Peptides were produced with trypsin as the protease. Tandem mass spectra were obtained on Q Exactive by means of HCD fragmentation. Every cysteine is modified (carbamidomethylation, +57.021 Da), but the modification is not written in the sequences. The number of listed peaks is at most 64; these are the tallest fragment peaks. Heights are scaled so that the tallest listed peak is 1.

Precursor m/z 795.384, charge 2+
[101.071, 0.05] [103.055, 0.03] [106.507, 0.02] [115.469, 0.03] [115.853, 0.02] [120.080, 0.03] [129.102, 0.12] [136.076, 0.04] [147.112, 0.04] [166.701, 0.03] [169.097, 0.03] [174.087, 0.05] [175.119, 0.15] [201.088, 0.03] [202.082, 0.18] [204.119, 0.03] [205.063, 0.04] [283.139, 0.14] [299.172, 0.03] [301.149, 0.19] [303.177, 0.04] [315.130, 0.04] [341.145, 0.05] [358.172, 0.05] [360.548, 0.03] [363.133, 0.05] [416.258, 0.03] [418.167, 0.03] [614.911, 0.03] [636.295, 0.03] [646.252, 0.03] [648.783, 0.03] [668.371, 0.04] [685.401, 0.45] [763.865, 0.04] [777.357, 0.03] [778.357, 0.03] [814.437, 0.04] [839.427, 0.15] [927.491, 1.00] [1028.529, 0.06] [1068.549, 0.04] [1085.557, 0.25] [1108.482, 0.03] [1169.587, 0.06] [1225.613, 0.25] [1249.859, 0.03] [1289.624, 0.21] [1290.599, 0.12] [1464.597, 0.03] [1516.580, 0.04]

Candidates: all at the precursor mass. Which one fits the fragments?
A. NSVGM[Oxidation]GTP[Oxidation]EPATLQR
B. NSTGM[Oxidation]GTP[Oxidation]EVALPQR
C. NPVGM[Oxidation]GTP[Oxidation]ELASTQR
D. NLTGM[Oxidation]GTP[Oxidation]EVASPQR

Which one? A, NSVGM[Oxidation]GTP[Oxidation]EPATLQR. Ion matches (b and y): 12 for A, 3 for B, 2 for C and 2 for D.

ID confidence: high
Identified fragments: y1 = 175.119, y2 = 303.177, y3 = 416.258, y6 = 685.401, y7 = 814.437, y8 = 927.491, y9 = 1028.529, y10 = 1085.557, y12 = 1289.624, b2 = 202.082, b3 = 301.149, b4 = 358.172, y6-17 = 668.371, y10-17 = 1068.549, y12-64 = 1225.613, y12-18^2 = 636.295, b3-18 = 283.139, b4-17 = 341.145, b7-17 = 646.252, a2 = 174.087, int(PA) = 169.097, int(GM[Oxidation]) = 205.063, int(GM[Oxidation]GT) = 363.133, Q immonium = 101.071